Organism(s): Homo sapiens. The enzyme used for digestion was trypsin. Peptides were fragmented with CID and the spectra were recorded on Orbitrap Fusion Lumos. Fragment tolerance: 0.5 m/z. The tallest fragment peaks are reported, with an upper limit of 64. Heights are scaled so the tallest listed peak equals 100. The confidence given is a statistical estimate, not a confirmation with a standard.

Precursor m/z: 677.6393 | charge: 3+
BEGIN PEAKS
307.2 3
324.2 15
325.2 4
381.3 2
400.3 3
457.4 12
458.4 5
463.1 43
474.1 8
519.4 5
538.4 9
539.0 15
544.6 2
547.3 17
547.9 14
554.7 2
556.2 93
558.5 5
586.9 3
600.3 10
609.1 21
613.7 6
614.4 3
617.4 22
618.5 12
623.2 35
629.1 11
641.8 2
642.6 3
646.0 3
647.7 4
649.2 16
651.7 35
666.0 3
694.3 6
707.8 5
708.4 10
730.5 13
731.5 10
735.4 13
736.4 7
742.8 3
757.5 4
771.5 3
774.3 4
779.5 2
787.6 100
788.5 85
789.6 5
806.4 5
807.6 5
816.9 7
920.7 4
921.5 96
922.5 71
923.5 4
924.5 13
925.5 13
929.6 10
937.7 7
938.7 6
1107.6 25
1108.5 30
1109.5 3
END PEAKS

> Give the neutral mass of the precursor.
2029.896 Da, found by subtracting 1.00728 from the m/z and multiplying the difference by 3.

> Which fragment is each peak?
y3 (400.3), y4 (457.4), y5 (617.4), y6 (730.5), y7 (787.6), y8 (924.5), y8^2 (463.1), y9^2 (556.2), y11^2 (649.2), b2 (519.4), b4 (735.4), b5 (806.4), b6 (921.5), b7 (1107.6), b8^2 (623.2), b9^2 (651.7), y5-17 (600.3), y4 13C (458.4), b4 13C (736.4), b6 13C (922.5)

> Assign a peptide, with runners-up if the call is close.
1. (tmt)-C(cam)ESEADWHGLC(cam)GPQR, probability 99%

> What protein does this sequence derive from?
ATP-dependent DNA helicase Q5 (RECQL5, O94762), residues 977 to 991.